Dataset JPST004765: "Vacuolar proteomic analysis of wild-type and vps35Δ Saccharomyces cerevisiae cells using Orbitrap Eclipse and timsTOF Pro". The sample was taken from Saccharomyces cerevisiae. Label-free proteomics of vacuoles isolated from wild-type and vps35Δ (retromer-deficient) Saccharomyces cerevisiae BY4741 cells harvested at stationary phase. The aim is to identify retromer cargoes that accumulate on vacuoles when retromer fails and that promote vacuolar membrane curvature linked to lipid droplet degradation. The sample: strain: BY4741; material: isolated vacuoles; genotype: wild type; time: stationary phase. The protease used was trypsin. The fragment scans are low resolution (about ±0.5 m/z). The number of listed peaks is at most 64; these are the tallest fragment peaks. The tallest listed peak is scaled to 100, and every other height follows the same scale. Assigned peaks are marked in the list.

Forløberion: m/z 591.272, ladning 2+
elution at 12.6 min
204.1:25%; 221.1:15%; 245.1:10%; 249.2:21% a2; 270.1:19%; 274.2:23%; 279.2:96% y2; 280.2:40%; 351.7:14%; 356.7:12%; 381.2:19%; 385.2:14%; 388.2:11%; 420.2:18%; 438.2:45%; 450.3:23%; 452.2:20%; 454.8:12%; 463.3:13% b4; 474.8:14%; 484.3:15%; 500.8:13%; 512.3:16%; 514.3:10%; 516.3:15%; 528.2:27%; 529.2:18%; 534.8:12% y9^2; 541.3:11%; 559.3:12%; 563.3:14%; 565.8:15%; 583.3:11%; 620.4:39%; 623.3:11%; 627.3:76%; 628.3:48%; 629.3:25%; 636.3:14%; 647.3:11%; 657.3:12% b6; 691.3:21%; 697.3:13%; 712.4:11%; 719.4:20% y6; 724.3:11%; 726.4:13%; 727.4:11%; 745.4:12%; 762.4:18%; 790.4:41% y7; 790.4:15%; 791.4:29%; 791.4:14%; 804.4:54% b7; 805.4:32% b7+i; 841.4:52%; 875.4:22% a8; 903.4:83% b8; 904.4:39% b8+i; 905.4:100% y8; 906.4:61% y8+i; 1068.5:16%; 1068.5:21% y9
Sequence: IYDAGHM[Oxidation]VPY
Posterior probability: 90%
Molecular formula: C54H76N12O16S
Monoisotopic mass: 1180.5223 Da
Cleavages seen: 7 of 9
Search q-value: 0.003
Termini: one end was not made by the enzyme